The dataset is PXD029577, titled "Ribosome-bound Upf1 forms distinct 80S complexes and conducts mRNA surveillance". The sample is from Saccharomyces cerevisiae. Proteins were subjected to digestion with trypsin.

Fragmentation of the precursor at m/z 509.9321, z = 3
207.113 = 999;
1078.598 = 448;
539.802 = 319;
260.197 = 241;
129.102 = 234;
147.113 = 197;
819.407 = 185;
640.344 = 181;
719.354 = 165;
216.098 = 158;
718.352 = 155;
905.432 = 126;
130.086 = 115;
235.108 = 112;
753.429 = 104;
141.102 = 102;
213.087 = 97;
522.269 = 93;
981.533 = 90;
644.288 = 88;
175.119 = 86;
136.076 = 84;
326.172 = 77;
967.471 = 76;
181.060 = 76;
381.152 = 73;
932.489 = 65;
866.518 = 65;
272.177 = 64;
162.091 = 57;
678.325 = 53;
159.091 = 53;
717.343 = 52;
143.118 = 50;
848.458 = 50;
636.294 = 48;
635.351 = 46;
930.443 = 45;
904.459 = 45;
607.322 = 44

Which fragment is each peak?
  147.113 y1 +K
  260.197 y2 +L
  640.344 y5 +HQD
  753.429 y6 +L
  866.518 y7 +L
  981.533 y8 +D
  1078.598 y9 +P
  539.802 y9++
  235.108 b2 +SF
  129.102 y1-H2O
  130.086 y1-NH3
  207.113 a2
  213.087 PD internal
  216.098 SQ internal
  326.172 PDL internal
  381.152 HQD internal

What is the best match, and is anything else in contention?
  SFSQPDLLHQDLK, probability 0.99

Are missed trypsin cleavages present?
There are none.